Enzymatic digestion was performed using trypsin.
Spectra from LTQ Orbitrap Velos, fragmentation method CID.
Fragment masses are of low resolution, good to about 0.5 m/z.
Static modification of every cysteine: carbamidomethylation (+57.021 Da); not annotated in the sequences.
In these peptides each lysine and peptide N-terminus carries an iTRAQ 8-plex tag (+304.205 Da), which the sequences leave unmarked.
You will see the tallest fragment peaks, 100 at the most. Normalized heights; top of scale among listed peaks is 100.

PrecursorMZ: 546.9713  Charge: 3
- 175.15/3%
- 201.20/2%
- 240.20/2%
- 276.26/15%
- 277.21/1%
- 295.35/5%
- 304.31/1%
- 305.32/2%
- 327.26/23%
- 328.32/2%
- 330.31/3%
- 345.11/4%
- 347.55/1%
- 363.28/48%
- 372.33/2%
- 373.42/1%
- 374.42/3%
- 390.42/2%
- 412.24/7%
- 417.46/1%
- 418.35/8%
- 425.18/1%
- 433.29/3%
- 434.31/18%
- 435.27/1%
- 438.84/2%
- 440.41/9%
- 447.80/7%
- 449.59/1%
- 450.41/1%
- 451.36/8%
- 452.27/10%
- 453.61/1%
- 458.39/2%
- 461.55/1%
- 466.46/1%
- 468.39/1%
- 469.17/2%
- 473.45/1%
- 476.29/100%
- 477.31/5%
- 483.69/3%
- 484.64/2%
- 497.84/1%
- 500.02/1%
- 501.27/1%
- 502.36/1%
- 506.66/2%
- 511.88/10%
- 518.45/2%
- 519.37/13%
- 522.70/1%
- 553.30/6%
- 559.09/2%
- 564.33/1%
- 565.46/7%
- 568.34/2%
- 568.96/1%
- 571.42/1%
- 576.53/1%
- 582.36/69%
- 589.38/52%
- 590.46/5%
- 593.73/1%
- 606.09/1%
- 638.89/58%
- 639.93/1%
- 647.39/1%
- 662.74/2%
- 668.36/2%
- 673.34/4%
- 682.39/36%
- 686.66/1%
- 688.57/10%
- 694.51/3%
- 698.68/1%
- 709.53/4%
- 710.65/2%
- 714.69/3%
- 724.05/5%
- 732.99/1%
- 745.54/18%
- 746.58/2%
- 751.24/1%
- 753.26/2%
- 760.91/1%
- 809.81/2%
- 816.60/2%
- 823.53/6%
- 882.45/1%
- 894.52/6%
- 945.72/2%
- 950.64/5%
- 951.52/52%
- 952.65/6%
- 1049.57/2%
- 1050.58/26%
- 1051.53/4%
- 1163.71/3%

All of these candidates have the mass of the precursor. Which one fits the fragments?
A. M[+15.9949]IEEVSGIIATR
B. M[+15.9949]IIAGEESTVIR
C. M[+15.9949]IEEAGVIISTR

Choice C, M[+15.9949]IEEAGVIISTR. Matching the b and y ions to the spectrum gives 10 for A, 4 for B and 21 for C.

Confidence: confident, 99%
Labelled peaks: y1 (175.15) | y2 (276.26) | y3 (363.28) | y5 (589.38) | y5(2+) (295.35) | y6 (688.57) | y7 (745.54) | y8 (816.60) | b1 (452.27) | b2 (565.46) | b3 (694.51) | b4 (823.53) | b5 (894.52) | b6 (951.52) | b7 (1050.58) | b8 (1163.71) | b8(2+) (582.36) | b9(2+) (638.89) | b10(2+) (682.39) | b11-H2O(2+) (724.05) | y4 or b6(2+) (476.29) | y5+i (590.46) | y7+i (746.58) | b6+i (952.65) | b7+i (1051.53)